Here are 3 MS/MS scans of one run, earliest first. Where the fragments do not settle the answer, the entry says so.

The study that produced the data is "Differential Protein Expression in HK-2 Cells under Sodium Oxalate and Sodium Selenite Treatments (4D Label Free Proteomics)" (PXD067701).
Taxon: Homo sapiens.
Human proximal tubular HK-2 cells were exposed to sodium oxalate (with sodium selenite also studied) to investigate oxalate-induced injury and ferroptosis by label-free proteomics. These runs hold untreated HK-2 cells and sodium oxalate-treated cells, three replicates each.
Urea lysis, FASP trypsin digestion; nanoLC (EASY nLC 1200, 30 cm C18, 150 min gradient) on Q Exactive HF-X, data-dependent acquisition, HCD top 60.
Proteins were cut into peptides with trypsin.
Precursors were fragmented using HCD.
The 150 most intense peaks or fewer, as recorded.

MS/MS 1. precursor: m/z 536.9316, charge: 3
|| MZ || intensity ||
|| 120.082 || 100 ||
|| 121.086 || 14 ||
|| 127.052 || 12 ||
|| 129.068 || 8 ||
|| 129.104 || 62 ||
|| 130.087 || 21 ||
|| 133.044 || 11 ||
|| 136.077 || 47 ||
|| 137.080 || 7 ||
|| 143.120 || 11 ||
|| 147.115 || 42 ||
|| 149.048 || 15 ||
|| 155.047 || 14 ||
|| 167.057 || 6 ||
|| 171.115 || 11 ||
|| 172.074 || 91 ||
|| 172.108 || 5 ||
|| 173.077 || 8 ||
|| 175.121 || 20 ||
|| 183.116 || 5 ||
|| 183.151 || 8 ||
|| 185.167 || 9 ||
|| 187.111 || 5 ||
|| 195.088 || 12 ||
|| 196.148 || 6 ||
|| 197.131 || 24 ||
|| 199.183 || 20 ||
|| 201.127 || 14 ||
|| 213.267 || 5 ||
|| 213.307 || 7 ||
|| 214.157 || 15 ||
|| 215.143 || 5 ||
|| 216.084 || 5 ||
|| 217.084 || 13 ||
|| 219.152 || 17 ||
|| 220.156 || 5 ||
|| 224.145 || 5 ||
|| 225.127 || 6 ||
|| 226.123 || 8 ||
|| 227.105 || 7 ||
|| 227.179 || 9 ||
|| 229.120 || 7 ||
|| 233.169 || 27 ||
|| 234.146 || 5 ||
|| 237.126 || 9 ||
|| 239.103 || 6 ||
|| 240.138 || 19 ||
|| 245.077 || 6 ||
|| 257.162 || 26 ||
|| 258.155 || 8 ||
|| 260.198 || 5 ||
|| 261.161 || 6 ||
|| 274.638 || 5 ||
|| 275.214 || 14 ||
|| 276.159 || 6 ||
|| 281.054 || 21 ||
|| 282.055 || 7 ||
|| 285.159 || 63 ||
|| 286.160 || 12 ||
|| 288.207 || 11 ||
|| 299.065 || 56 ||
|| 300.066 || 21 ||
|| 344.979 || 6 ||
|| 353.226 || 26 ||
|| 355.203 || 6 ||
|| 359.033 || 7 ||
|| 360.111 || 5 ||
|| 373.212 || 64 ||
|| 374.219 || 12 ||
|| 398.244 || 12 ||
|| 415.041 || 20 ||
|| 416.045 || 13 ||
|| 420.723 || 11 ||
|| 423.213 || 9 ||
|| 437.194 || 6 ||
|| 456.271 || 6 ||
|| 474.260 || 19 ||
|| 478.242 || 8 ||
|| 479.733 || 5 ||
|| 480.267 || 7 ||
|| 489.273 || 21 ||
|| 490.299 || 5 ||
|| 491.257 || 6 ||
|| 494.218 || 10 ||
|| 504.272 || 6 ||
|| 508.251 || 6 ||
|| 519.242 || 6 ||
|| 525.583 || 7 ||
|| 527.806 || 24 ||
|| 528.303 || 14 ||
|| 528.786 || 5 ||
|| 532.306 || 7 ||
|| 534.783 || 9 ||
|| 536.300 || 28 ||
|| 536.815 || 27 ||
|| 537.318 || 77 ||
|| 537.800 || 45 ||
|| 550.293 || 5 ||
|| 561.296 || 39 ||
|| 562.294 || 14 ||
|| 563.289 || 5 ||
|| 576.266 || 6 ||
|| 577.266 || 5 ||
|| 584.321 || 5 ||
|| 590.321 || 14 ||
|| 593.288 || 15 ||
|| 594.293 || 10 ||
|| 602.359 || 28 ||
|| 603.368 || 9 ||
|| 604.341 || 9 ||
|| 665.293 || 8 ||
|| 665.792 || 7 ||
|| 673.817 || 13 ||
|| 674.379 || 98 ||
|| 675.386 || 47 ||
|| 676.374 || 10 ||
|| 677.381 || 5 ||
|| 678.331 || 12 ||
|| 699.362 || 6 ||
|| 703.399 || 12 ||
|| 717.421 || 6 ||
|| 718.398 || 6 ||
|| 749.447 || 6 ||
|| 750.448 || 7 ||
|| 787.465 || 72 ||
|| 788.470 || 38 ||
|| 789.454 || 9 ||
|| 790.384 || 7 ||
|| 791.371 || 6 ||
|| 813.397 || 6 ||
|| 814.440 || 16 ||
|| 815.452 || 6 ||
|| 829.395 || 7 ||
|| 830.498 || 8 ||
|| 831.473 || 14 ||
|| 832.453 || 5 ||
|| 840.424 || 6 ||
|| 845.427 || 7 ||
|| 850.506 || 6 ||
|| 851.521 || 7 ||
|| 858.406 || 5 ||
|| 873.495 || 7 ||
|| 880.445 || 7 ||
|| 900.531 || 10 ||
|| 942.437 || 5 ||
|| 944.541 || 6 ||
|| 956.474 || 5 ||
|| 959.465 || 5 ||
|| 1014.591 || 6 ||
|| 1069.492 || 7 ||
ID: DTEFIYPSPWPEK 30%
Ions assigned: 120.082 [immonium F]; 121.086 [immonium F 13C]; 129.104 [y1-H2O]; 130.087 [y1-NH3]; 136.077 [immonium Y]; 137.080 [immonium Y 13C]; 147.115 [y1]; 187.111 [y3++]; 217.084 [b2]; 276.159 [y2]; 355.203 [y3-H2O]; 373.212 [y3]; 374.219 [y3 13C]; 420.723 [y7++]
Likely interfering peptide: GNIIISTPEK (2+, m/z 536.31): 172.074 [b2]; 285.159 [b3]; 398.244 [b4]; 474.260 [y4]; 561.296 [y5]; 674.379 [y6]; 787.465 [y7]; 1014.591 [y9]

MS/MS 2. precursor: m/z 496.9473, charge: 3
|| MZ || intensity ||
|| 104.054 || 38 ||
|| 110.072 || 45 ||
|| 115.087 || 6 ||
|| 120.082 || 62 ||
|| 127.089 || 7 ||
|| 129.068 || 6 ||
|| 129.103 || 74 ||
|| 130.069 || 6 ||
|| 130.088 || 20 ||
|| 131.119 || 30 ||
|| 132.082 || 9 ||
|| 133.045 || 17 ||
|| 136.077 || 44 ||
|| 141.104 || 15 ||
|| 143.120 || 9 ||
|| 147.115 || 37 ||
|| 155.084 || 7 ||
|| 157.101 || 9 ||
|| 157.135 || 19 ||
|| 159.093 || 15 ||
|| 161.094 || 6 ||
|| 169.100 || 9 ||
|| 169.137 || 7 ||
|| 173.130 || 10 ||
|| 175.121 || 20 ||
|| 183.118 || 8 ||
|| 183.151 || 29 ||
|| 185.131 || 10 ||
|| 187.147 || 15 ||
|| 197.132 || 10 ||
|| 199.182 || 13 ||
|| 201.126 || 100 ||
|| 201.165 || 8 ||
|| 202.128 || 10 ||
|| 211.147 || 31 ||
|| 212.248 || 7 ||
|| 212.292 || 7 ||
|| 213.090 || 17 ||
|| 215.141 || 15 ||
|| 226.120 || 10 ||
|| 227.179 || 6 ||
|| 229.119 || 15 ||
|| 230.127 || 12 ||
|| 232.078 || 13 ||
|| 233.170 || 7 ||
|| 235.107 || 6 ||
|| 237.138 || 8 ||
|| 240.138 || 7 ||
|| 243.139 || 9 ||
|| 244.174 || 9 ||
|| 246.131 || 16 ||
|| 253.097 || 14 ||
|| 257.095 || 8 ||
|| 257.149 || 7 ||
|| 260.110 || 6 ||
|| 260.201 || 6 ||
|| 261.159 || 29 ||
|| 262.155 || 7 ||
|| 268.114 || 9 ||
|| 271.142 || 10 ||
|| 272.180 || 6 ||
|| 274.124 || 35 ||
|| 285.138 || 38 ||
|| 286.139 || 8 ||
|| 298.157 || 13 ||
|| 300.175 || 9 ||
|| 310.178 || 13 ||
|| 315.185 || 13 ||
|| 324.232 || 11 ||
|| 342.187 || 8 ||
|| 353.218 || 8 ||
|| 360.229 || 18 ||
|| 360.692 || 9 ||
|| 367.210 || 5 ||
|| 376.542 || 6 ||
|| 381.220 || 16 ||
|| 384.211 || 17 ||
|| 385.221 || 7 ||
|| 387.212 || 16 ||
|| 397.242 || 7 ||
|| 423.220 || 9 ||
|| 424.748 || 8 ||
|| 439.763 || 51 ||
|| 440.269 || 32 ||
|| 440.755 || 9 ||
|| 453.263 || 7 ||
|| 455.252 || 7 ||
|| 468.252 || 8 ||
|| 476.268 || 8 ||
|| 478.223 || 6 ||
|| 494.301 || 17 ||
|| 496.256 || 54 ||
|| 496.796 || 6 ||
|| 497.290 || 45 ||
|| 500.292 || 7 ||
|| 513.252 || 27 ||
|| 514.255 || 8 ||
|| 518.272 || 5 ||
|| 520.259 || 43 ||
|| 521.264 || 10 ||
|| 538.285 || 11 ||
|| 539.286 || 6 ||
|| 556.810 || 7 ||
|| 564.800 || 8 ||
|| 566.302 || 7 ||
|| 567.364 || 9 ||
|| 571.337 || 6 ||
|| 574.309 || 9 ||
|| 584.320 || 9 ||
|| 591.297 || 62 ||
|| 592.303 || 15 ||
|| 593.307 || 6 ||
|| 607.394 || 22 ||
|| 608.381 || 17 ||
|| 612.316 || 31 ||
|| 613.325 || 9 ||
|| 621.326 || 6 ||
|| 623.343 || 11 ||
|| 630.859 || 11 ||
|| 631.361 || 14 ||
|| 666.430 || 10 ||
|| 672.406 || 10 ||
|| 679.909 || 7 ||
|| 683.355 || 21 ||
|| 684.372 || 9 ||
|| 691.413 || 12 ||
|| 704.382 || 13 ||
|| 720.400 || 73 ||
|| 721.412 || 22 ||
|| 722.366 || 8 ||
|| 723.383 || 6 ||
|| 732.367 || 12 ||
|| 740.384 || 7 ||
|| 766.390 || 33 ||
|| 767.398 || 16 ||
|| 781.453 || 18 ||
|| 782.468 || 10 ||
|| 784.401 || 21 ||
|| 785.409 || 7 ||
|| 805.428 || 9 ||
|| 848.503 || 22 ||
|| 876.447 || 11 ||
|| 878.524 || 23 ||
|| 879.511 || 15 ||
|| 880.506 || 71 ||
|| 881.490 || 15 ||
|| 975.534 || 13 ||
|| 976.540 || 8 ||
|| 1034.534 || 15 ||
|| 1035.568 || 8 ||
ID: unknown
Some peaks fit a peptide that may have been co-isolated: DIFHVATLAC(cam)VNK (3+, m/z 496.60): 229.119 [b2]; 612.316 [b5]; 683.355 [b6]; 784.401 [b7]; 805.428 [y7]; 975.534 [y9]

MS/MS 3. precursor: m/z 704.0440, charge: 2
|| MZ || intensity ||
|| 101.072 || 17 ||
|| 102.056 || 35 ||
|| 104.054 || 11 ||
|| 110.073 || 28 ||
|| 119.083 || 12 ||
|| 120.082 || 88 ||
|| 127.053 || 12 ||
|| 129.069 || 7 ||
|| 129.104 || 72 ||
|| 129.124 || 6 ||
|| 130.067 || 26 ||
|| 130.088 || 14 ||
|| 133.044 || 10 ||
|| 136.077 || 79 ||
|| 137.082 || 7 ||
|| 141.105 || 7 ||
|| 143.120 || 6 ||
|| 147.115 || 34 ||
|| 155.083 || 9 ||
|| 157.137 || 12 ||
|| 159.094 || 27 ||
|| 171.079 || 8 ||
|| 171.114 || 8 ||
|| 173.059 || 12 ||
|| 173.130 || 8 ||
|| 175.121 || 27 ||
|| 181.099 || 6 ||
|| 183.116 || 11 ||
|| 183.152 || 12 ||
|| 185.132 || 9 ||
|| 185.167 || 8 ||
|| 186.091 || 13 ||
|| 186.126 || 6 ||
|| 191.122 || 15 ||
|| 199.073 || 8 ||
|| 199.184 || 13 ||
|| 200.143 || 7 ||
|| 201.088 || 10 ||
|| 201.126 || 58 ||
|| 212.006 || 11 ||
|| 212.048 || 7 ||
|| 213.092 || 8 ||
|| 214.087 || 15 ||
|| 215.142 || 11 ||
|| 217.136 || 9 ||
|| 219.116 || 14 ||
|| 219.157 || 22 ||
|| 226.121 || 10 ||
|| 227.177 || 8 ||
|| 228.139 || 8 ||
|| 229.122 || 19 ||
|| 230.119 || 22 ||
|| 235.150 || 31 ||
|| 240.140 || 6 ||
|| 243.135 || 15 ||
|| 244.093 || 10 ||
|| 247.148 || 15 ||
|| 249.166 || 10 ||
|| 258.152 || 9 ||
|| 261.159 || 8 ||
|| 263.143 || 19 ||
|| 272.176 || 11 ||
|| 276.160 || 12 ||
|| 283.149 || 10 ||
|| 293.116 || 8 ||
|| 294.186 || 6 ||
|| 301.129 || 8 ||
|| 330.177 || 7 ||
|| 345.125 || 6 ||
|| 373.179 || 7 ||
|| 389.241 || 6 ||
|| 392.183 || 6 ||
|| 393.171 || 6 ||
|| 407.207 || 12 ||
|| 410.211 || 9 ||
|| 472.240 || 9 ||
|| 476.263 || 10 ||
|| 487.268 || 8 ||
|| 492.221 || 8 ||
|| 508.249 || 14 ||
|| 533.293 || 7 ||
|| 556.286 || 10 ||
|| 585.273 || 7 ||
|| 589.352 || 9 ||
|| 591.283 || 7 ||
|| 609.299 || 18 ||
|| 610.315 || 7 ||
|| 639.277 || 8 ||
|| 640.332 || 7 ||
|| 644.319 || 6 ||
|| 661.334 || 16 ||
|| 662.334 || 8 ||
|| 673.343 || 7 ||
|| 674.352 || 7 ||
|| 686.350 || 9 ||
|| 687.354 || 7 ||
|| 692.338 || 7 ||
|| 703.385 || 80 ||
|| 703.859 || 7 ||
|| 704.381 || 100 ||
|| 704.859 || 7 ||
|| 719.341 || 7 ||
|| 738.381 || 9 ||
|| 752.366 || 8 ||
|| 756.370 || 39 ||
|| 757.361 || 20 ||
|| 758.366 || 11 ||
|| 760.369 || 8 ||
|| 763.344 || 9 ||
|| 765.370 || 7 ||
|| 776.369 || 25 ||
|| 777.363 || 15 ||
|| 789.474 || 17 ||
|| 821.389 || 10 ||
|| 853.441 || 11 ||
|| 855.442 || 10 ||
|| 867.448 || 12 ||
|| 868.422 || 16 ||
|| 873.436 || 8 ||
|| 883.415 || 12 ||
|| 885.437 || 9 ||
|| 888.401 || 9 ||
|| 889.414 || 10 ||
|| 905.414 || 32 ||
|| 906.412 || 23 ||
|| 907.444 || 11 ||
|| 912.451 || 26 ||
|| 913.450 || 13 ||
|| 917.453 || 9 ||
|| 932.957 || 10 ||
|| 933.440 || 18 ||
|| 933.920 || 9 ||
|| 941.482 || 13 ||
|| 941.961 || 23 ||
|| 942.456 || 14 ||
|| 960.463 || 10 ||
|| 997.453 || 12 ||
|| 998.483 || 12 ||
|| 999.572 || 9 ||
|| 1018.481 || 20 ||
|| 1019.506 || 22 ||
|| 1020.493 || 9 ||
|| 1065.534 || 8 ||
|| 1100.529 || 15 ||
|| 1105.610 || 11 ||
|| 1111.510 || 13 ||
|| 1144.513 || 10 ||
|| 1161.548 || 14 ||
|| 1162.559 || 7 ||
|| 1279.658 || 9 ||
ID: unassigned